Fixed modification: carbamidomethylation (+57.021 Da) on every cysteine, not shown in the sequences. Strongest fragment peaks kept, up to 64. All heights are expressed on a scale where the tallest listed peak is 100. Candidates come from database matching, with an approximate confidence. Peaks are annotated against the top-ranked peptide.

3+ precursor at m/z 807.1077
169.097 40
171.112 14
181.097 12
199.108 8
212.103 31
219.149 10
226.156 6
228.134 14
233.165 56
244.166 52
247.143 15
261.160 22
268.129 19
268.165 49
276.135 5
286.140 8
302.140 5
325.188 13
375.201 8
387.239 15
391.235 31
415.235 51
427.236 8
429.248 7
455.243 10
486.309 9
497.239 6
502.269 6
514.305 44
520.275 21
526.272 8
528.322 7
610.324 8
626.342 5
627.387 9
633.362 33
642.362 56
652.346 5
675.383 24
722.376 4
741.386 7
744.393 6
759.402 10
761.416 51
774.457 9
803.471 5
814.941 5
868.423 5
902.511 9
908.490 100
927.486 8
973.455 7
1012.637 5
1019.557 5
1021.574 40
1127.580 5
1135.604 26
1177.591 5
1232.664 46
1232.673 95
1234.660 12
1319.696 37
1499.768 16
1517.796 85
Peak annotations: y2 at 244.166, y3 at 391.235, y4 at 520.275, y5 at 633.362, y6 at 761.416, y7 at 908.490, y8 at 1021.574, y9 at 1135.604, y10 at 1232.664, y11 at 1319.696, y13 at 1517.796, y13++ at 759.402, b2 at 261.160, b4 at 429.248, b5 at 528.322, b6 at 675.383, b7 at 774.457, b8 at 902.511, y2-H2O at 226.156, y4-H2O at 502.269, y6-NH3 at 744.393, y13-H2O at 1499.768, a2 at 233.165, PA internal at 169.097, AV internal at 171.112, PT-H2O internal at 181.097, PT internal at 199.108, PN internal at 212.103, VF-CO internal at 219.149, VQ internal at 228.134, VF internal at 247.143, PTS-H2O internal at 268.129, PAV internal at 268.165, FQ internal at 276.135, PTS internal at 286.140, VQP internal at 325.188, FVQ internal at 375.201, FPAV internal at 415.235, PAVFVQ internal at 642.362
Candidate sequences: {"LFPAVFVQPTSPNLFQIEFPK": "99%"}
Mods: none
Molecular formula: C119H175N25O29
Theoretical neutral mass: 2418.2988 Da
Intensity explained: 78%
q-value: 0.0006
Protein's organism: Danio rerio
Neutral mass: 2418.301 Da

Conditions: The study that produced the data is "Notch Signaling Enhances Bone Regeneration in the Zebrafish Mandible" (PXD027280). Sample species: Danio rerio. Homogenized mandible tissue protein (200 µg) digested by FASP with LysC and trypsin, C18 desalted; nanoUPLC 180 min reversed-phase gradient on Q Exactive HF, positive ESI, Top15 data-dependent HCD. Sample conditions: material: regenerating mandible tissue. Enzymatic digestion was performed using trypsin. MS instrument: Q Exactive HF. The software merged each recognised isotope cluster into one peak at charge 1.